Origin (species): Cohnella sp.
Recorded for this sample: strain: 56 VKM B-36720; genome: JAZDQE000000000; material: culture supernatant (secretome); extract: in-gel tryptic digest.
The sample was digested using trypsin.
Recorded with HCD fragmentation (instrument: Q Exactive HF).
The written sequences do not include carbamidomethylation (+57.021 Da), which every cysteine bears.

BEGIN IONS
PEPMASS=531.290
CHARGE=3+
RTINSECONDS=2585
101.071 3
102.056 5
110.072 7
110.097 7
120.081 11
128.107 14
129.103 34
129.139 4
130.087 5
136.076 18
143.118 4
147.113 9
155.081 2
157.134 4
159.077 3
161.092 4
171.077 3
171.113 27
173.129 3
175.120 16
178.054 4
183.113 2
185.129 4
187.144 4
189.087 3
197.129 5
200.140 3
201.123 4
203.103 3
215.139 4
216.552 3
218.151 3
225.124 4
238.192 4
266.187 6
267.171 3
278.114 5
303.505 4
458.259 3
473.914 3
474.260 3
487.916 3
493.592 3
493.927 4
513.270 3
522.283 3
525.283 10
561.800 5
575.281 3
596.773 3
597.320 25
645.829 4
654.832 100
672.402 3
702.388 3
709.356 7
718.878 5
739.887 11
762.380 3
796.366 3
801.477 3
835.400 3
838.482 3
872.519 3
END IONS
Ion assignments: 175.12 -> y1, 561.80 -> y9²⁺, 597.32 -> y10²⁺, 654.83 -> y11²⁺, 718.88 -> y12²⁺, 645.83 -> y11-H2O²⁺, 266.19 -> b2-H2O, 267.17 -> b2-NH3, 128.11 -> a1, 525.28 -> parent-H2O³⁺, 159.08 -> int AS, 102.06 -> E immonium, 120.08 -> F immonium
Possible peptides:
  (ac)-LKDASVSRFEIER	35%